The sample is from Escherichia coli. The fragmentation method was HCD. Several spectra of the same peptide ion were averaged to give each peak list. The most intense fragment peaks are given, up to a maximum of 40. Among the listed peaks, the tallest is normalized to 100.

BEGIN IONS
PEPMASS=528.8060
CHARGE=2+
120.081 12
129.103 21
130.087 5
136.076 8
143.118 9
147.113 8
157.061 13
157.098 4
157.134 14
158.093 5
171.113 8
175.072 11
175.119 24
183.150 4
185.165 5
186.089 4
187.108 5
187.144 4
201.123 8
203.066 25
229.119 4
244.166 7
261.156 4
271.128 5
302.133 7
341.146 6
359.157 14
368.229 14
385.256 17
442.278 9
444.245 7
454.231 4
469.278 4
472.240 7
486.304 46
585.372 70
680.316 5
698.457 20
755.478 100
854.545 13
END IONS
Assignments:
  175.119 y1
  385.256 y3
  486.304 y4
  585.372 y5
  698.457 y6
  755.478 y7
  854.545 y8
  203.066 b2
  302.133 b3
  359.157 b4
  472.240 b5
  158.093 y1-NH3
  368.229 y3-NH3
  469.278 y4-NH3
  341.146 b4-H2O
  454.231 b5-H2O
  175.072 a2
  444.245 a5
  129.103 internal-VG-CO
  143.118 internal-GL-CO
  157.098 internal-VG
  171.113 internal-GL
  201.123 internal-VT
Peptide: SDVGLVTPLR
Chance of being right: 0.99
Close rivals: none close
Calculated monoisotopic mass: 1055.5975 Da; Intensity explained: 79%; Cleavages seen: 7 of 9; Protein: Trehalose-6-phosphate synthase (otsA, P31677); Protein positions: 352-361